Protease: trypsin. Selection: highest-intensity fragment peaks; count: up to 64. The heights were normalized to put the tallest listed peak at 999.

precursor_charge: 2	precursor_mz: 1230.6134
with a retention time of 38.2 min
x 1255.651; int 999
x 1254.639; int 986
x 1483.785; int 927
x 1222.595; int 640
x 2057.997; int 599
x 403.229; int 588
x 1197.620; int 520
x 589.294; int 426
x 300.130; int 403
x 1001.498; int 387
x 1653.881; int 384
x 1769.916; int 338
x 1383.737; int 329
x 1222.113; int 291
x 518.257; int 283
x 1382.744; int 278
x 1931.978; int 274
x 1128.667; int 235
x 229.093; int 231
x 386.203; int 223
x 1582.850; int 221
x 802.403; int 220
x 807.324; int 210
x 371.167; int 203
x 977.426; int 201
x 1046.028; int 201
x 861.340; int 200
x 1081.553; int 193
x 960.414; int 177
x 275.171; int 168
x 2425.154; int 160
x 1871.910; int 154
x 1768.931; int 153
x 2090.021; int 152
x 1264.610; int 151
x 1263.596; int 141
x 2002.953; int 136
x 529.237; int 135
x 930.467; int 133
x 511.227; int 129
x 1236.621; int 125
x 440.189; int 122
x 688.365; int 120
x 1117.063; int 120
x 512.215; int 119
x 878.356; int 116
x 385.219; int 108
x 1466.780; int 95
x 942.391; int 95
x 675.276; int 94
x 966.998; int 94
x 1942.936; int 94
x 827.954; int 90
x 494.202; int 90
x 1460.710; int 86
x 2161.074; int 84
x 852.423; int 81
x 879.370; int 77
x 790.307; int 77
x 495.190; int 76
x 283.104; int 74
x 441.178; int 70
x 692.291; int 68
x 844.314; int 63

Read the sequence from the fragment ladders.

The precursor appears at m/z 1230.6134 with charge 2+; its neutral mass is 2459.212 Da.

y series, C-terminal residue first, counted from water plus a proton (19.018):
y ion 275.171: +256.153 = possibly K + Q (order not shown)
y ion 403.229: +128.058 = Q
y ion 518.257: +115.028 = D
y ion 589.294: +71.037 = A
y ion 688.365: +99.071 = V
y ion 802.403: +114.038 = N
y ion 930.467: +128.064 = Q
y ion 1001.498: +71.031 = A
y ion 1197.620: +196.122 = possibly P + V (order not shown)
y ion 1254.639: +57.019 = G
y ion 1382.744: +128.105 = K
y ion 1483.785: +101.041 = T
y ion 1582.850: +99.065 = V
y ion 1653.881: +71.031 = A
y ion 1931.978: +278.097 = possibly D + Y, or F + M (order not shown)
y ion 2161.074: +229.096 = possibly Q + T (order not shown)
Difference between MH+ and the last y ion: 299.15 = possibly L/I + W (order not shown)

b ladder (N-terminus first), start = proton (1.007):
b2 229.093: +228.086 = possibly M + P, or N + N (order not shown)
b3 300.130: +71.037 = A
b4 371.167: +71.037 = A
b6 529.237: +158.070 = possibly A + S, or G + T (order not shown)
b7 692.291: +163.054 = Y
b8 807.324: +115.033 = D
b9 878.356: +71.032 = A
b10 977.426: +99.070 = V
b ion 1263.596: +286.170 = a gap of unknown composition
b ion 1871.910: +608.314 = a gap of unknown composition
b ion 1942.936: +71.026 = A

The steps fix <gap 228.086>AA<gap 158.070>YDAVTKG<gap 196.122>AQNVADQ<gap 256.153>, where a mass stands for residues that they leave open.

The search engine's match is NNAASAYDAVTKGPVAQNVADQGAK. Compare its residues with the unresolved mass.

NN weighs 228.086, for the gap of 228.086.
SA weighs 158.069, for the gap of 158.070.
PV weighs 196.121, for the gap of 196.122.
GAK weighs 256.154, for the gap of 256.153.
Calculated mass 2459.204 Da; observed 2459.212 Da.

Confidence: near certain
Fragment matches: 1255.651 [y13+i]; 1254.639 [y13]; 1483.785 [y15]; 2057.997 [b21]; 403.229 [y4]; 1197.620 [y12]; 589.294 [y6]; 300.130 [b3]; 1001.498 [y10]; 1653.881 [y17]; 1383.737 [y14+i]; 518.257 [y5]; 1382.744 [y14]; 1931.978 [y19]; 229.093 [b2]; 386.203 [y4-17]; 1582.850 [y16]; 802.403 [y8]; 807.324 [b8]; 371.167 [b4]; 977.426 [b10]; 861.340 [b9-17]; 960.414 [b10-17]; 275.171 [y3]; 1871.910 [b19]; 1768.931 [y18]; 2090.021 [y21]; 1264.610 [b13+i]; 1263.596 [b13]; 529.237 [b6]; 930.467 [y9]; 511.227 [b6-18]; 1236.621 [y13-18]; 440.189 [b5-18]; 688.365 [y7]; 512.215 [b6-17]; 878.356 [b9]; 385.219 [y4-18]; 675.276 [b7-17]; 1942.936 [b20]; 2161.074 [y22]; 790.307 [b8-17]; 283.104 [b3-17]; 441.178 [b5-17]; 692.291 [b7]